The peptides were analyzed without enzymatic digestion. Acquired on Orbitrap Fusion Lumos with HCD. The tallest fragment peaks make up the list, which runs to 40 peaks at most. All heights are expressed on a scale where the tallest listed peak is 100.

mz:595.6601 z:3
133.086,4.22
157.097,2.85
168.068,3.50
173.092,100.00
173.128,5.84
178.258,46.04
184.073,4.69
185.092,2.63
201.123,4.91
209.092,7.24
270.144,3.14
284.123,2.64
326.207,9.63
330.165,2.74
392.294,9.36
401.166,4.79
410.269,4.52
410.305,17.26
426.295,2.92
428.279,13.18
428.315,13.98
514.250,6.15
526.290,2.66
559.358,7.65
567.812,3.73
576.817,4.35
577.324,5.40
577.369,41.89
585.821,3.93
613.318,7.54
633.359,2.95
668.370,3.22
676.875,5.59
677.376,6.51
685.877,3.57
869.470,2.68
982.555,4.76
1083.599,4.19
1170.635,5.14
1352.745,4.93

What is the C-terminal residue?
G = glycine.

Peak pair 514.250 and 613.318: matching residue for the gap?
Spacing 99.068 -> valine (V), residue mass 99.068.

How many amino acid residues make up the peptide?
17 residues.

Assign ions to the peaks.
173.09	y_2
185.09	b_2
401.17	b_4
514.25	b_5
613.32	b_6
869.47	b_8
982.56	b_9
1083.60	b_10
1170.64	b_11
585.82	b_11(2+)
685.88	b_13(2+)
284.12	y_3-H2O
576.82	b_11-H2O(2+)
633.36	b_12-H2O(2+)
1352.75	b_13-H2O
676.88	b_13-H2O(2+)
157.10	a_2
173.13	SI-CO internal
201.12	SI internal
330.17	SEI internal
526.29	PSEIV internal
577.32	b_11-H2O(2+)+i
677.38	b_13-H2O(2+)+i

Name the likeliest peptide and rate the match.
SPSEIVKQITSISIEPG (prob. 0.99)